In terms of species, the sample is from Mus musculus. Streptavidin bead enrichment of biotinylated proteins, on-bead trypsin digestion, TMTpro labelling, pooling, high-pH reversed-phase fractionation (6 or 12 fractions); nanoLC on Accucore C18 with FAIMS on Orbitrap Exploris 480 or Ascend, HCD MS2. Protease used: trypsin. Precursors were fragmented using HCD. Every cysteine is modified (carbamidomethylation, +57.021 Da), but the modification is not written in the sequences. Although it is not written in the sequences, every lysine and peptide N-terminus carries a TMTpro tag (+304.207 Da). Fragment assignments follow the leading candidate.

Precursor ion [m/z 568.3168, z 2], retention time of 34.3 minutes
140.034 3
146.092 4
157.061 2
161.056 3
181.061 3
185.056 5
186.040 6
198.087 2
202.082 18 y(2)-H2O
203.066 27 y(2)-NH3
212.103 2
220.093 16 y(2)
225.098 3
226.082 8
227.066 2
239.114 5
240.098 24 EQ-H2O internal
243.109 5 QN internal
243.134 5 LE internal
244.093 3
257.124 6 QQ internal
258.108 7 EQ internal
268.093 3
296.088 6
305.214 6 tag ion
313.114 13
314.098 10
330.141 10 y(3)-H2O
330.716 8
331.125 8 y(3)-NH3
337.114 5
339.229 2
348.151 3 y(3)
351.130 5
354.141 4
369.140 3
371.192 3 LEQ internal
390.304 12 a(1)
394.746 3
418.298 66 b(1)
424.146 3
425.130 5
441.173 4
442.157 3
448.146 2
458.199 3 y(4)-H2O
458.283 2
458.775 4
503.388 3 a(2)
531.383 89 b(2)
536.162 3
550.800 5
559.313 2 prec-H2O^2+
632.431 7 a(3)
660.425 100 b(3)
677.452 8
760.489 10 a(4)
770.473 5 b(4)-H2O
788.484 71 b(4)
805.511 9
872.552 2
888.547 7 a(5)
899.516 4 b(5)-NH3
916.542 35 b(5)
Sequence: ILEQQNS, probability 98%
Bond coverage: 5 of 6 | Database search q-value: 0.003 | From protein: Septin-7 (Septin7, O55131) | Location: 416-422 | Species: Mus musculus | Measured neutral mass: 1134.619 Da | Order not fixed by the main ion series: N6-S7